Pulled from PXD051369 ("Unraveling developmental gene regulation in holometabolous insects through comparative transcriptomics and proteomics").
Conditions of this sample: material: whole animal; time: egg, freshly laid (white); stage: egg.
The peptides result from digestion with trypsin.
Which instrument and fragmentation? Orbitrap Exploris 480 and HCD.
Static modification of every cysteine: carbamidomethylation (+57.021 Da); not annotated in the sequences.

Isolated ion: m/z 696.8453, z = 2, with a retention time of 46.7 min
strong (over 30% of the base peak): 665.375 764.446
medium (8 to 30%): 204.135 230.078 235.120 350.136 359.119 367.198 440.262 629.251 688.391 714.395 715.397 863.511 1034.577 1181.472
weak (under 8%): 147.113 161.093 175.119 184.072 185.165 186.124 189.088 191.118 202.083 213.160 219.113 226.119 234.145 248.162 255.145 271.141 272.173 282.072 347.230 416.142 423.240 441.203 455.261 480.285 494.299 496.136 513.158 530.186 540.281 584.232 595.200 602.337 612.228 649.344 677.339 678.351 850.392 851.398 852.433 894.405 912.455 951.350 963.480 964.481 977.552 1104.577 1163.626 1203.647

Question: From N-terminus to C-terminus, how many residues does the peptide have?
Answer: 13 residues long.

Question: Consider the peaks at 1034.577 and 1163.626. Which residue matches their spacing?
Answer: Here the gap is 129.049, a match for glutamate (E) with its residue mass of 129.043.

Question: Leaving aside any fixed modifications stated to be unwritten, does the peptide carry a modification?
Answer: No, there is none to report.

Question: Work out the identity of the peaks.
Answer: 175.119 = y1 +R | 272.173 = y2 +P | 440.262 = y4 +PA | 665.375 = y6 +PQ | 764.446 = y7 +V | 863.511 = y8 +V | 977.552 = y9 +N | 1034.577 = y10 +G | 1163.626 = y11 +E | 230.078 = b2 +ND | 359.119 = b3 +E | 416.142 = b4 +G | 530.186 = b5 +N | 629.251 = b6 +V | 255.145 = y2-NH3 | 423.240 = y4-NH3 | 513.158 = b5-NH3 | 612.228 = b6-NH3 | 202.083 = a2 | 226.119 = internal PQ | 271.141 = internal GNV

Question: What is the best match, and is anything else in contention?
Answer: NDEGNVVPQPAPR
Conf.: 0.99
Also possible: none

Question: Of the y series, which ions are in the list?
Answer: y1, y2, y4, y6, y7, y8, y9, y10 and y11.